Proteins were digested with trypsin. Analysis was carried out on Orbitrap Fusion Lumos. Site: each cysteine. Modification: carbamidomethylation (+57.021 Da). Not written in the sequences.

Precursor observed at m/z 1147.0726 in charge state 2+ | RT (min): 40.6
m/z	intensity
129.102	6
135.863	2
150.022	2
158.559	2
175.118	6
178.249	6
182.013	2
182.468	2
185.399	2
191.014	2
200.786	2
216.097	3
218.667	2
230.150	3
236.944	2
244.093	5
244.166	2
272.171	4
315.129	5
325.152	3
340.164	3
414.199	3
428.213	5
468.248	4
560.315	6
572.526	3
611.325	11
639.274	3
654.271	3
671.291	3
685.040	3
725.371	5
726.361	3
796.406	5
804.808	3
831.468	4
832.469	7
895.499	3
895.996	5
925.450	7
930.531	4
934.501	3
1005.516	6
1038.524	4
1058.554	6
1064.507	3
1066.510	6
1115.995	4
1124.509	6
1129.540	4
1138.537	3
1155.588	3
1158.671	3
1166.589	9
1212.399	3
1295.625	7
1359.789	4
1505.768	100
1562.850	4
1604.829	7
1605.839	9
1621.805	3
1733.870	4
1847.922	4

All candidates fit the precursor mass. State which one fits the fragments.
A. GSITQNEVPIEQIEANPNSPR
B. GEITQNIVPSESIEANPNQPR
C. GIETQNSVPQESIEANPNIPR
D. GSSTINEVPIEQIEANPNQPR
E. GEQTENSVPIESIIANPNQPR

D - GSSTINEVPIEQIEANPNQPR.

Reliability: 0.99
Explained peaks:
| m/z | ion |
|---|---|
| 175.118 | y1+ |
| 216.097 | int NE-CO |
| 244.093 | int NE |
| 272.171 | y2+ |
| 315.129 | b4-H2O+ |
| 340.164 | int PNQ |
| 428.213 | b5-H2O+ |
| 468.248 | int PIEQ |
| 611.325 | y5+ |
| 671.291 | b7-H2O+ |
| 725.371 | y6+ |
| 796.406 | y7+ |
| 925.450 | y8+ |
| 1038.524 | y9+ |
| 1166.589 | y10+ |
| 1295.625 | y11+ |
| 1505.768 | y13+ |
| 1604.829 | y14+ |
| 1605.839 | y14+ M+1 |
| 1733.870 | y15+ |
| 1847.922 | y16+ |